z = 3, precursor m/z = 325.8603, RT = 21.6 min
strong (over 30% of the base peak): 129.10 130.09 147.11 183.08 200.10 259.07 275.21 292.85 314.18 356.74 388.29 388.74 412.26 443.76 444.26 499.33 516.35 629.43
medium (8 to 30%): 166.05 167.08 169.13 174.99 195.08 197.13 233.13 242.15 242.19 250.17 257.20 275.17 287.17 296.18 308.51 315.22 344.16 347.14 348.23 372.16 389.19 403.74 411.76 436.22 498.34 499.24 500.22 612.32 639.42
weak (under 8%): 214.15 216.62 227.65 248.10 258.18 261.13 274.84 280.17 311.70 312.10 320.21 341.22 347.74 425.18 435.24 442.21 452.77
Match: AQM[Oxidation]IQIKK
P(correct): 99%
Formula: C42H78N12O12S | Monoisotopic mass: 974.5583 Da | Explained intensity: 52% | Bond coverage: 7 of 7 | From protein: Interferon-induced protein with tetratricopeptide repeats 5 (IFIT5, Q13325) | Position in protein: 295-302 | Taxon: Homo sapiens | Neutral mass: 974.559 Da | Residues the ladder does not order: none
Fragment matches: 147.11 = y1, 275.21 = y2, 388.29 = y3, 516.35 = y4, 629.43 = y5, 315.22 = y5(2+), 388.74 = y6(2+), 452.77 = y7(2+), 200.10 = b2, 347.14 = b3, 129.10 = y1-H2O, 130.09 = y1-NH3, 257.20 = y2-H2O, 258.18 = y2-NH3, 498.34 = y4-H2O, 499.33 = y4-NH3, 250.17 = y4-NH3(2+), 356.74 = y6-CH4SO(2+), 444.26 = y7-NH3(2+), 183.08 = b2-NH3, 442.21 = b4-H2O, 389.19 = internal-QM[Oxidation]I

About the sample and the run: The biological material was derived from Homo sapiens. Digestion protease: trypsin. Peptide fragmentation: HCD.